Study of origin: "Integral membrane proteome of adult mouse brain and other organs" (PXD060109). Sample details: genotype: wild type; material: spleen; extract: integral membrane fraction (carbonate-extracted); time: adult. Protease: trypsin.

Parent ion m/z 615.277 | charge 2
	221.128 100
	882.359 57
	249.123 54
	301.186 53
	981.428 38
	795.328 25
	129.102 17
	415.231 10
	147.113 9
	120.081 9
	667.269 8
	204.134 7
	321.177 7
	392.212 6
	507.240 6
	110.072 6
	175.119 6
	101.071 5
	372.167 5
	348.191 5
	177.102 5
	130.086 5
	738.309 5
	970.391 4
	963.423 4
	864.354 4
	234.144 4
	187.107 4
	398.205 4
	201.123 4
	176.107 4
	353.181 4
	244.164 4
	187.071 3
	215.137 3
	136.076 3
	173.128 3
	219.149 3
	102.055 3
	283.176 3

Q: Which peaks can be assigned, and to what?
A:
147.113	y1
234.144	y2
321.177	y3
392.212	y4
507.240	y5
667.269	y6
738.309	y7
795.328	y8
882.359	y9
981.428	y10
249.123	b2
348.191	b3
129.102	y1-18
130.086	y1-17
864.354	y9-18
963.423	y10-18
221.128	a2
187.071	internal DA
187.107	internal VS
120.081	immonium F

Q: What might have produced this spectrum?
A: {"TFVSGAC[Carbamidomethyl]DASSK": "firm, 99%"}

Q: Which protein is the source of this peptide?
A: Guanine nucleotide-binding protein subunit beta-4 (Gnb4, P29387), residues 198 to 209.

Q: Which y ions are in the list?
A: y1, y2, y3, y4, y5, y6, y7, y8, y9 and y10.

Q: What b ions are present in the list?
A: b2 and b3.

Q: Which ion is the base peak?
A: The peak at m/z 221.128 comes from a2, that is, the first 2 residues (TF), charge 1+, minus CO.